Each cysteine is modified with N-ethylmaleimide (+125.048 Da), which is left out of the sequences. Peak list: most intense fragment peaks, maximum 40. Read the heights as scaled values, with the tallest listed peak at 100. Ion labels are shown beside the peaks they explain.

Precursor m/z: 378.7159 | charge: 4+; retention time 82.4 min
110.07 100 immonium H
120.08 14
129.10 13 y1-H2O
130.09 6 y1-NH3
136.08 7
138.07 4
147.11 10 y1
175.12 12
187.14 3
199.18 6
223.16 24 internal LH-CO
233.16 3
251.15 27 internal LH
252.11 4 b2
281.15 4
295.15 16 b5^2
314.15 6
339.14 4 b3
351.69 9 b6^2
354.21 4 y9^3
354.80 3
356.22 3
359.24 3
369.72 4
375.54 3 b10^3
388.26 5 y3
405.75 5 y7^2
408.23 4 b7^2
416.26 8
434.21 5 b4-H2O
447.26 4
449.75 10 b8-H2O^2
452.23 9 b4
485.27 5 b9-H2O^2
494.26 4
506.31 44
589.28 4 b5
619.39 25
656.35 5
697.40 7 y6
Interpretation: HNSLHLLTAHLQK
Estimated probability: 0.99
PTMs: none; Theoretical neutral mass: 1510.8368 Da; Matched intensity: 63%; Bond coverage: 8 of 12; From protein: Relative of woc, isoform C (row, A0A0B4KER0); Protein's organism: Drosophila melanogaster

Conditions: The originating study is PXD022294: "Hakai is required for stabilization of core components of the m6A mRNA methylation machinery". Sample source (organism): Drosophila melanogaster. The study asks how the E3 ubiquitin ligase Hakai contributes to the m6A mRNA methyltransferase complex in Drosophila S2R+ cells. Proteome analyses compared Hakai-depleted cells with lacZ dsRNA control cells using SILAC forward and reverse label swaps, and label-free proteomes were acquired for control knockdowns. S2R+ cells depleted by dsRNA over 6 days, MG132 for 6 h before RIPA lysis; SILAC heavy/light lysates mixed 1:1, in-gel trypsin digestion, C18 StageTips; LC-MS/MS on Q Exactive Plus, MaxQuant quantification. Experimental condition: strain: S2R+; material: cells; genotype: control knockdown (lacZ dsRNA). Protein digestion was performed with trypsin. Instrument: Q Exactive Plus; fragmentation: HCD.